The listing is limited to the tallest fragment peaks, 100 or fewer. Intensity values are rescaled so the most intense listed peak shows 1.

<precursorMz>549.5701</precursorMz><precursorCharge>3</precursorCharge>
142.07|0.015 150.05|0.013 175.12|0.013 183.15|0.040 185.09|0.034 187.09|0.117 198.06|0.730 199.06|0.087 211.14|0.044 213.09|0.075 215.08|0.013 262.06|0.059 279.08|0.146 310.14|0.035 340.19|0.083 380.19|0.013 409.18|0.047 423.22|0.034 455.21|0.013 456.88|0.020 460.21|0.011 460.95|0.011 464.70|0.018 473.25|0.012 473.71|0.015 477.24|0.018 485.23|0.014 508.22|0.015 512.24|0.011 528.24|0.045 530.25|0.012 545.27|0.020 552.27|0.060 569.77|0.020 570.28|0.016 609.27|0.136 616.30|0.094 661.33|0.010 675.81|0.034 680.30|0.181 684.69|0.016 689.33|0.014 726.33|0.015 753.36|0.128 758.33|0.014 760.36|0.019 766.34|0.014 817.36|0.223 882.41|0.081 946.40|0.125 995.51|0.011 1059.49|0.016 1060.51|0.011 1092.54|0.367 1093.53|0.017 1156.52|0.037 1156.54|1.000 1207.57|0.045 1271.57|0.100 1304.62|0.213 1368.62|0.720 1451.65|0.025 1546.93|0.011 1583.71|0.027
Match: MM[Oxidation]PDPLEHATGM[Oxidation]ER [98%]
Modified residues: oxidation on M2 and oxidation on M12
Elemental formula: C66H107N19O24S3
Precursor mass error: -0.8 ppm
Intensity explained: 77%
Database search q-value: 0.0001
Residues the ladder does not order: G11-E13
Fragment matches:
y1+ +R 175.12
y4+ +GM[Oxidation]E 508.22
y5+ +T 609.27
y6+ +A 680.30
y7+ +H 817.36
y7++ 409.18
y8+ +E 946.40
y8++ 473.71
y9+ +L 1059.49
y9++ 530.25
y10+ +P 1156.54
y11+ +D 1271.57
y12+ +P 1368.62
y12+++ 456.88
y13++ +M[Oxidation] 758.33
b2+ +MM[Oxidation] 279.08
y5-CH4SO+ 545.27
y6-CH4SO+ 616.30
y7-CH4SO+ 753.36
y8-CH4SO+ 882.41
y8-H2O++ 464.70
y10-CH4SO+ 1092.54
y10-H2O++ 569.77
y11-CH4SO+ 1207.57
y12-CH4SO+ 1304.62
y12-H2O++ 675.81
y13-CH4SO+ 1451.65
y13-CH4SO++ 726.33
b2-CH4SO+ 215.08
b7-CH4SO+ 766.34
precursor-CH4SO+++ 528.24
internal PL-CO 183.15
internal PD-CO 185.09
internal PL 211.14
internal PD 213.09
internal PDP 310.14
internal PLE 340.19
internal PDPL 423.22
internal DPLE 455.21
internal PLEH 477.24
internal PDPLE 552.27
internal PDPLEH 689.33

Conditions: The study covers Spodoptera frugiperda and Trichoplusia ni. Sample details: strain: High Five; material: cells; extract: tryptic peptides, high pH reversed-phase prefractionated; method: MaxQuant Andromeda peak list, HCD FTMS. Digestion of the proteins employed trypsin. Fragments with a clear isotope pattern were recalculated as singly charged ions.